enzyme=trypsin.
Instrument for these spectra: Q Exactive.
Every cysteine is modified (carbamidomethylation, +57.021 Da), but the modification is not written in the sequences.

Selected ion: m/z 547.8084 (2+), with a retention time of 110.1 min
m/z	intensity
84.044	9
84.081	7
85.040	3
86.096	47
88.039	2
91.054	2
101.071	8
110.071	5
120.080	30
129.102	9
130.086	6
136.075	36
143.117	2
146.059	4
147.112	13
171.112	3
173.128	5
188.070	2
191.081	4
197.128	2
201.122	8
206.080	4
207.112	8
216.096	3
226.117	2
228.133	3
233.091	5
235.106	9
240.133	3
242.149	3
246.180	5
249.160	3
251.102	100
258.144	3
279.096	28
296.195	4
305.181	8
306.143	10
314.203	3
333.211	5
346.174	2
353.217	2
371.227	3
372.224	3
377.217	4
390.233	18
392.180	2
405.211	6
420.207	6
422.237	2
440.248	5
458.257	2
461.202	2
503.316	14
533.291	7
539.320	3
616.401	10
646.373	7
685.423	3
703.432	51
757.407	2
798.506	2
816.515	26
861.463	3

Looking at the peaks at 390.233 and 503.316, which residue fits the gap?
The gap comes to 113.083. The residue that fits is leucine or isoleucine (L/I), residue mass 113.084.

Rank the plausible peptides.
DYISLLGSVK
ID confidence: 0.99
Lower-ranked matches: nothing close

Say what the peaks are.
a(2): 251.102
y(7): 703.432
immonium L/I: 86.096
immonium Y: 136.075
b(2): 279.096
y(8): 816.515
y(4): 390.233
y(5): 503.316
y(1): 147.112
y(6): 616.401
y(1)-H2O: 129.102
int(IS): 201.122
immonium K-NH3: 84.081
y(1)-NH3: 130.086
y(2): 246.180
y(3): 333.211
int(IS-CO): 173.128
int(ISL-H2O): 296.195
int(LGS): 258.144
y(4)-H2O: 372.224
int(ISL): 314.203
y(7)-H2O: 685.423
int(LGS-H2O): 240.133
int(LG): 171.112
int(SLLG): 371.227
b(4)-H2O: 461.202
int(LG-CO): 143.117
y(8)-H2O: 798.506
b(3): 392.180
a(1): 88.039